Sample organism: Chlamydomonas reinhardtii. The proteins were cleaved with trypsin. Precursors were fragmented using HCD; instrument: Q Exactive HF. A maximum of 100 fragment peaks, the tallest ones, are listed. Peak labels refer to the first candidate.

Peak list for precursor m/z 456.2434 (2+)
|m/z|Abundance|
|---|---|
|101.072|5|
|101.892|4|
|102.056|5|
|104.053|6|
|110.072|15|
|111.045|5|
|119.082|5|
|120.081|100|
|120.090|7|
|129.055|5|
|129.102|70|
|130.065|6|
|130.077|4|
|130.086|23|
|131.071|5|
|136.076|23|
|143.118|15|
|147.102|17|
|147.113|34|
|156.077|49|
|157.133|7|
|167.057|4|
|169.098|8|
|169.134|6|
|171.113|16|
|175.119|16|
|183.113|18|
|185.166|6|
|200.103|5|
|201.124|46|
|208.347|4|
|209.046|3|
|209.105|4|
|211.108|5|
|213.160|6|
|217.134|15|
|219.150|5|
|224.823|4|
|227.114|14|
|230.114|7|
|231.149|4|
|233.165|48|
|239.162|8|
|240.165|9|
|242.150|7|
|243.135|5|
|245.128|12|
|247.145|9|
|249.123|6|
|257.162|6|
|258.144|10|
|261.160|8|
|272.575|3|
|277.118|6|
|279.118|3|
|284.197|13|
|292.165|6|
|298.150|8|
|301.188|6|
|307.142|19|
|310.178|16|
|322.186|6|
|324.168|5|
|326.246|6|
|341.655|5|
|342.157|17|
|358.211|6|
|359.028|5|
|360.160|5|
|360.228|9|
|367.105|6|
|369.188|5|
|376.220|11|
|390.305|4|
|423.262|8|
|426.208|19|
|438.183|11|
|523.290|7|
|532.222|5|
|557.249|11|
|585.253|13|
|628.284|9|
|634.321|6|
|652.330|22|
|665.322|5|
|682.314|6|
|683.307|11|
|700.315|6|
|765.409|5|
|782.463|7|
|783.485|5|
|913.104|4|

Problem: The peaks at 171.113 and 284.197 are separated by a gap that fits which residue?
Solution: Here the gap is 113.084, a match for leucine or isoleucine (L/I) with its residue mass of 113.084.

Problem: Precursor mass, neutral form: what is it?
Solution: From (m/z − 1.00728) × 2 we get 910.472 Da.

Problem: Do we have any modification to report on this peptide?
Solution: The answer is no.

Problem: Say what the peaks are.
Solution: 156.077 (y1) | 426.208 (y5) | 171.113 (b2) | 110.072 (H immonium) | 143.118 (a2) | 227.114 (y2) | 284.197 (b3) | 557.249 (y6) | 628.284 (y7) | 298.150 (y3) | 104.053 (M immonium) | 369.188 (y4) | 209.105 (y2-H2O)

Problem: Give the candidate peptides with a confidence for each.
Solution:
  LGLAMGAAAH	0.99

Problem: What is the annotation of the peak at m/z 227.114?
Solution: The signal at m/z 227.114 corresponds to y2, namely the last 2 residues (AH), charge 1+.

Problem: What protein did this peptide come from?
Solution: Uncharacterized protein (CHLRE_12g555950v5, A0A2K3D5V4), residues 902 to 911.

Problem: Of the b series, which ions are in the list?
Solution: b2 and b3.